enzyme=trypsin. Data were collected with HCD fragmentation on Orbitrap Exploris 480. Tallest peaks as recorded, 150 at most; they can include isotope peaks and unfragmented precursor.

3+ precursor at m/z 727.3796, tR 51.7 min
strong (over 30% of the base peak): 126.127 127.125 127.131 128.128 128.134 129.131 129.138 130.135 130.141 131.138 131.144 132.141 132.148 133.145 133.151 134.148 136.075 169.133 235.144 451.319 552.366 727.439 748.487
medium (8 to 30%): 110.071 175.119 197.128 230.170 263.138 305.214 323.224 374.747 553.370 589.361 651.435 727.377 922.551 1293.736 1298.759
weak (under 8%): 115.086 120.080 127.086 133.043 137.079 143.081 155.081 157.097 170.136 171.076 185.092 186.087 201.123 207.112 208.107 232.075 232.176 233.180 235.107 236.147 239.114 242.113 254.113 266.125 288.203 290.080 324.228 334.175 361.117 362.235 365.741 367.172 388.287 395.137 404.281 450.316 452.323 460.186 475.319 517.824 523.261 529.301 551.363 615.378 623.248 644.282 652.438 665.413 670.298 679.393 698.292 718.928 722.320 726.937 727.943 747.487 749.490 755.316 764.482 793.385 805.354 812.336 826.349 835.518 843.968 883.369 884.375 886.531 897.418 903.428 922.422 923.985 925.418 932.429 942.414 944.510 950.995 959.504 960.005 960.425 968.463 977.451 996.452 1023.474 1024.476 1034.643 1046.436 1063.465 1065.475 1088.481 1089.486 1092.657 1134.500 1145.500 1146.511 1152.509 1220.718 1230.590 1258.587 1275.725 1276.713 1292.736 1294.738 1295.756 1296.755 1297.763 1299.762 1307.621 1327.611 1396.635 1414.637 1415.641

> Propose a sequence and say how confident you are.
VYAC(cam)EVTHQGLSSPVTK(tmtpro), secure, 99%

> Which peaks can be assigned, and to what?
- 110.071: immonium H
- 126.127: reporter
- 127.125: reporter
- 127.131: reporter
- 128.128: reporter
- 128.134: reporter
- 129.131: reporter
- 129.138: reporter
- 130.135: reporter
- 130.141: reporter
- 131.138: reporter
- 131.144: reporter
- 132.141: reporter
- 132.148: reporter
- 133.043: immonium C(cam)
- 133.145: reporter
- 133.151: reporter
- 134.148: reporter
- 136.075: immonium Y
- 137.079: immonium Y isotope
- 157.097: int. SP-CO
- 169.133: int. PV-CO
- 170.136: int. PV-CO isotope
- 185.092: int. SP
- 186.087: int. QG
- 197.128: int. PV
- 201.123: int. VT
- 207.112: int. YA-CO
- 232.075: int. AC(cam)
- 235.107: int. YA
- 235.144: a2+
- 236.147: a2+ isotope
- 239.114: int. TH
- 263.138: b2+
- 266.125: int. HQ
- 290.080: int. C(cam)E
- 305.214: tag ion
- 334.175: b3+
- 361.117: int. AC(cam)E
- 365.741: y4-H2O++
- 367.172: int. THQ
- 374.747: y4++
- 395.137: int. YAC(cam)
- 451.319: y1+
- 452.323: y1+ isotope
- 460.186: int. AC(cam)EV
- 552.366: y2+
- 553.370: y2+ isotope
- 623.248: b5+
- 651.435: y3+
- 652.438: y3+ isotope
- 679.393: y10++
- 722.320: b6+
- 727.377: precursor+++
- 748.487: y4+
- 749.490: y4+ isotope
- 805.354: b7-H2O+
- 835.518: y5+
- 843.968: y13++
- 922.551: y6+
- 923.985: y14++
- 932.429: a8+
- 942.414: b8-H2O+
- 950.995: y15-NH3++
- 959.504: y15++
- 960.005: y15++ isotope
- 960.425: b8+
- 1088.481: b9+
- 1089.486: b9+ isotope
- 1092.657: y8+
- 1145.500: b10+
- 1146.511: b10+ isotope
- 1220.718: y9+
- 1230.590: a11+
- 1258.587: b11+
- 1327.611: b12-H2O+
- 1414.637: b13-H2O+
- 1415.641: b13-H2O+ isotope

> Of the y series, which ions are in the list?
y1, y2, y3, y4, y5, y6, y8, y9, y10, y13, y14 and y15.

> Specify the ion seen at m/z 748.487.
The peak at m/z 748.487 is y4+: the last 4 residues (PVTK), charge 1+.

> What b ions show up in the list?
b2, b3, b5, b6, b8, b9, b10 and b11.